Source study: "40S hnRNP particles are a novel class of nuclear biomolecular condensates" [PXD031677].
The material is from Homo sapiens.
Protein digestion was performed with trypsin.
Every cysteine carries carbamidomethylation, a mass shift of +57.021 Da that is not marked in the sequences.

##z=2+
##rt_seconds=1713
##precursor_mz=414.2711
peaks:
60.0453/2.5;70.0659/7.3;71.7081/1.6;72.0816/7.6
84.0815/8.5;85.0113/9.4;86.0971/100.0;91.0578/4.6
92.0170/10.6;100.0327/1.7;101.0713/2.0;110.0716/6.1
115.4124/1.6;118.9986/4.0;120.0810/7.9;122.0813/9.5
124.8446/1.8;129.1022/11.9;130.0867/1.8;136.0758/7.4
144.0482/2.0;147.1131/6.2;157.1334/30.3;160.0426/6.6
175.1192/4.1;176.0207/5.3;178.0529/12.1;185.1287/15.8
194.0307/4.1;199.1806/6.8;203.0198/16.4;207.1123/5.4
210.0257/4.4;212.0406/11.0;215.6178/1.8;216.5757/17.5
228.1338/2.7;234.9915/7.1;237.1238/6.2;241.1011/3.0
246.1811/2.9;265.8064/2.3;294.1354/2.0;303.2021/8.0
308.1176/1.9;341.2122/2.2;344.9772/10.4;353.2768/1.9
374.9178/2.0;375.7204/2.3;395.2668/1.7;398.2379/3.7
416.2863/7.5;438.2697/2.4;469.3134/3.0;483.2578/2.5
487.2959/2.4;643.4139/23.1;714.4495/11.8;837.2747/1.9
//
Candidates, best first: {"LAGGIIGVK": 0.99}
Chemical formula: C38H70N10O10
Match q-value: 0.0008
Source protein: Heterogeneous nuclear ribonucleoprotein K (HNRNPK, P61978)
Organism: Homo sapiens
Observed mass: 826.528 Da
Termini: one end was not made by the enzyme
Order not shown by the fragments: G3-I5
Fragment ions:
- 72.0816: imm(V)
- 84.0815: imm(K-NH3)
- 86.0971: imm(L/I)
- 129.1022: y1-H2O
- 130.0867: y1-NH3
- 147.1131: y1
- 157.1334: a2
- 185.1287: b2
- 228.1338: internal GGI
- 246.1811: y2
- 303.2021: y3
- 416.2863: y4
- 643.4139: y7
- 714.4495: y8